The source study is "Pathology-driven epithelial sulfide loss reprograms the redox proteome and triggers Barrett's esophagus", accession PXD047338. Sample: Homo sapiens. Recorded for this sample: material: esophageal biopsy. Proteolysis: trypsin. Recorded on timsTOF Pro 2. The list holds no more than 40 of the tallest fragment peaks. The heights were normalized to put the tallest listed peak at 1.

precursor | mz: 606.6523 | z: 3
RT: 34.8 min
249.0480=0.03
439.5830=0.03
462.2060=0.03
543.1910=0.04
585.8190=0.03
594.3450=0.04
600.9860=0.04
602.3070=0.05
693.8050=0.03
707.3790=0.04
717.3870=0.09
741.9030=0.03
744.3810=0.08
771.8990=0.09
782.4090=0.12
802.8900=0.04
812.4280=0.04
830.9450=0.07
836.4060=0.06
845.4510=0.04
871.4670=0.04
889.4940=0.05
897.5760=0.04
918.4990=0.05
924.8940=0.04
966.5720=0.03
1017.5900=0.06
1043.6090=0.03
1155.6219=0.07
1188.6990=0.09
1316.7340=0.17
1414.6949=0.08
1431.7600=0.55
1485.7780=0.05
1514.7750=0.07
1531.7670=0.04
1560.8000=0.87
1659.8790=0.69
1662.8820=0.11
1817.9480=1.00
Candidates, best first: {"SAVEDEGLKGK(+42.05)ISEADK": "75%"}
Peak annotations: y11 2+ at 594.3450; y13-H2O 2+ at 707.3790; y14-H2O 2+ at 771.8990; y8 at 889.4940; y9 at 1017.5900; y12 at 1316.7340; y13 at 1431.7600; b14 at 1485.7780; y14 at 1560.8000; y15 at 1659.8790; precursor at 1817.9480